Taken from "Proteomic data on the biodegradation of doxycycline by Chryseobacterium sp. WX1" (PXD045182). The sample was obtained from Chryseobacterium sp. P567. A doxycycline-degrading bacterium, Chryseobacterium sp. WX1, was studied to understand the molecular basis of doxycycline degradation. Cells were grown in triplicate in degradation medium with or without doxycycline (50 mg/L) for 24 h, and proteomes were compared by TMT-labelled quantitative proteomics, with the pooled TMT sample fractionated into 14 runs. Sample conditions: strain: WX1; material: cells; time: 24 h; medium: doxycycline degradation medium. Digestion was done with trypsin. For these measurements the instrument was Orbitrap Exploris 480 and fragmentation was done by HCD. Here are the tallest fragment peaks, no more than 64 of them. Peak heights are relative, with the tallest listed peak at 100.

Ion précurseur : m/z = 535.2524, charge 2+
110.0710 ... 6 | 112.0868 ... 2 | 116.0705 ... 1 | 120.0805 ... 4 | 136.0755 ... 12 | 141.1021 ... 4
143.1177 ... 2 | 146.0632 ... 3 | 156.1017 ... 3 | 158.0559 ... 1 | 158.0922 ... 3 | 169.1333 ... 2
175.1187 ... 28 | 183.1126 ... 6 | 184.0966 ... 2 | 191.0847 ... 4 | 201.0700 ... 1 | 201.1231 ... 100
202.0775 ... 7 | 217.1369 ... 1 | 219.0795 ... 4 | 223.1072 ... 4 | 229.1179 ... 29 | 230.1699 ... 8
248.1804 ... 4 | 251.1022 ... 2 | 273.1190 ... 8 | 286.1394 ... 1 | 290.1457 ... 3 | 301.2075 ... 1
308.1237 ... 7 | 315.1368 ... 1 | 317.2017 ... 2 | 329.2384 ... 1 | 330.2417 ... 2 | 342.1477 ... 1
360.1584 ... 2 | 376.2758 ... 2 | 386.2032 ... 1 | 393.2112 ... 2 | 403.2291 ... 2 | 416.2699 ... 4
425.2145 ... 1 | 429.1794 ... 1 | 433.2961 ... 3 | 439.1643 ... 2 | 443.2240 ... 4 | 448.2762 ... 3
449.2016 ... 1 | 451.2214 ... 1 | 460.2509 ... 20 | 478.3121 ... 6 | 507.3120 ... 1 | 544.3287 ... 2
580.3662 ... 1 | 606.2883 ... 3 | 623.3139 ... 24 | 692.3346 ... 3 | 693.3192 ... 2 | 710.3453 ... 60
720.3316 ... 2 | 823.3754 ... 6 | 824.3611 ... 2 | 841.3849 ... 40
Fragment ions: a2 at 201.1231; y6 at 710.3453; y7 at 841.3849; b2 at 229.1179; y1 at 175.1187; y5 at 623.3139; y4 at 460.2509; immonium Y at 136.0755; y2-NH3 at 273.1190; int(SYG) at 308.1237; y7-H2O at 823.3754; int(MS) at 219.0795; int(SY-CO) at 223.1072; int(MS-CO) at 191.0847; y4-NH3 at 443.2240; y2 at 290.1457; y1-NH3 at 158.0922; y6-H2O at 692.3346; y5-NH3 at 606.2883; int(SY) at 251.1022; b3 at 360.1584; y3 at 403.2291; y6-NH3 at 693.3192; int(MSYG) at 439.1643; immonium R-NH3 at 112.0868; y7-NH3 at 824.3611; y3-NH3 at 386.2032; b4-H2O at 429.1794; b3-H2O at 342.1477; int(GID) at 286.1394; int(MS-H2O) at 201.0700; int(YGID) at 449.2016
First choice: DLMSYGIDR
Certainty: 50%
Next best: DIMSYGIDR (prob. 50%)
The sequence fits with Ile and with Leu.